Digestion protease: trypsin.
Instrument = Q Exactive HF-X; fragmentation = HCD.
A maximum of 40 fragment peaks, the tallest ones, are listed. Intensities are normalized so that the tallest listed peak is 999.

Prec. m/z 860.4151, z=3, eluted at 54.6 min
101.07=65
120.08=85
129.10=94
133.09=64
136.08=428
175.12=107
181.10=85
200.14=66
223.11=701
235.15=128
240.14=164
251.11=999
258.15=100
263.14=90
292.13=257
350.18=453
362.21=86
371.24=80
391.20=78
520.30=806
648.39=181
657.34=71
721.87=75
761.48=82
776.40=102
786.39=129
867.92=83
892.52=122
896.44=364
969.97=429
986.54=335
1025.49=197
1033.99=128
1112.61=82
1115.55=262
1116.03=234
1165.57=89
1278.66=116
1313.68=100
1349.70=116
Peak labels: 101.07 (imm Q) | 120.08 (imm F) | 136.08 (imm Y) | 175.12 (y1) | 223.11 (a2) | 235.15 (internal YV-CO) | 251.11 (b2) | 263.14 (internal YV) | 292.13 (internal YQ) | 350.18 (b3) | 391.20 (internal VYQ) | 520.30 (y4) | 648.39 (y5) | 657.34 (y11 2+) | 721.87 (y12 2+) | 761.48 (y6) | 786.39 (y13 2+) | 867.92 (y14 2+) | 892.52 (y7) | 896.44 (y15 2+) | 969.97 (y16 2+) | 1025.49 (y17-NH3 2+) | 1033.99 (y17 2+) | 1112.61 (y9) | 1313.68 (y11)
Candidates:
#1 SYVYQFGYEESNGYMLKPFTR | 99%
Chemical formula: C120H167N27O35S; Calculated monoisotopic mass: 2578.1839 Da; Share of listed intensity explained: 76%; Backbone bonds with an ion: 15 of 20; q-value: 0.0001; Observed mass: 2578.223 Da